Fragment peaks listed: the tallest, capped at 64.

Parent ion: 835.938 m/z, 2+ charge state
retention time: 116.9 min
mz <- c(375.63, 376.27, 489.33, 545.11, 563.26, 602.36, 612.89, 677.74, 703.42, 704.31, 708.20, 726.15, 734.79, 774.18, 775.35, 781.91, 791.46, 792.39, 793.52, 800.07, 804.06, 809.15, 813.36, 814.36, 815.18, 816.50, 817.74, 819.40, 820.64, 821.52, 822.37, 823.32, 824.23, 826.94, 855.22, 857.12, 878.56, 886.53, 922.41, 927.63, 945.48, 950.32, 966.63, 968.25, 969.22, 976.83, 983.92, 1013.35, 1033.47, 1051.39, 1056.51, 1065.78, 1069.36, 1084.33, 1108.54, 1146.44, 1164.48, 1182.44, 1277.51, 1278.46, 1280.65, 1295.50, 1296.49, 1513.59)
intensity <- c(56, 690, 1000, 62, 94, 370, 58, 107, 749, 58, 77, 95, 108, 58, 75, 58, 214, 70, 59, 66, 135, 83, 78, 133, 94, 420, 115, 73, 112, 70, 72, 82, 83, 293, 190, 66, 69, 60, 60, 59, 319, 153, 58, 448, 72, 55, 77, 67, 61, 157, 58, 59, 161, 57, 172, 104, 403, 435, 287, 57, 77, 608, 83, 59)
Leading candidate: SDTSGDYEITLLK[TMT6plex] [99%]
Monoisotopic mass: 1669.8613 Da
Cleavages seen: 9 of 12
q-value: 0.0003
Source protein: Annexin A3 (ANXA3, P12429)
Protein positions: 305-317
Organism: Homo sapiens
Residues the ladder does not order: S1-D2, T3-S4, G5-D6
Explained peaks: 489.33: y2, 703.42: y4, 376.27: y1, 1295.50: b12, 968.25: b9, 1182.44: b11, 816.50: y5, 1164.48: b11-18, 602.36: y3, 945.48: y6, 826.94: parent-18^2, 1277.51: b12-18, 855.22: b8, 1108.54: y7, 1069.36: b10, 1051.39: b10-18, 950.32: b9-18, 734.79: y11^2, 726.15: b7, 563.26: b6, 1296.49: b12 13C, 1280.65: y9, 708.20: b7-18, 969.22: b9 13C, 545.11: b6-18, 927.63: y6-18, 704.31: y4 13C, 1278.46: b12-18 13C

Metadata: The sample was sourced from Homo sapiens. The proteins were cleaved with trypsin. Acquisition: CID on Orbitrap Fusion. Fragment tolerance: 0.5 m/z.